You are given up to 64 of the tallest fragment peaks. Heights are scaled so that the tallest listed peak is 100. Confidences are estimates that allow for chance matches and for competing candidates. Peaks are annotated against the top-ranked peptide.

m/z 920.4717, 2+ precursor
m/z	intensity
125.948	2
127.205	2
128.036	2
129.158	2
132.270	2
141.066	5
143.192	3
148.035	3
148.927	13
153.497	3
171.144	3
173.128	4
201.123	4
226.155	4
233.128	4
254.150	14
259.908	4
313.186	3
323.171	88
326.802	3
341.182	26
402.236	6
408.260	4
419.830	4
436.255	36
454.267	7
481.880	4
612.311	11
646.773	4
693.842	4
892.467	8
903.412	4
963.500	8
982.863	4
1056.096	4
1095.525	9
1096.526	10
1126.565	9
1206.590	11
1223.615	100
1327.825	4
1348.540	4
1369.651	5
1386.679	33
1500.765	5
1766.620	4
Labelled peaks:
y4	402.236
y8	892.467
y9 +A	963.500
y10 +Y	1126.565
y11 +P	1223.615
y11^2	612.311
y12 +Y	1386.679
y12^2	693.842
b2 +(+26)-GG	141.066
b3 +I	254.150
b4 +S	341.182
b5 +I	454.267
y11-NH3	1206.590
y12-NH3	1369.651
b4-H2O	323.171
b5-H2O	436.255
a3	226.155
a4	313.186
IS-CO internal	173.128
IS internal	201.123
Potential peptides:
1. (+26)-GGISIYPYANYGRPGTK | 90%
Modifications: an acetaldehyde adduct on the N-terminus | Calculated monoisotopic mass: 1838.9315 Da | From protein: NADPH-dependent 7-cyano-7-deazaguanine reductase (queF, A0A0H5B2C2) | Species: Prevotella intermedia | Neutral mass: 1838.929 Da | Residues whose order the peaks leave open: G1-G2, N10-R13, P14-K17

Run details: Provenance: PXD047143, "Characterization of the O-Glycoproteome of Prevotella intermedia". This one is from Prevotella intermedia ATCC 25611 = DSM 20706. The sample: strain: ATCC 25611. Proteins were subjected to digestion with trypsin. For these measurements the instrument was Orbitrap Fusion Lumos.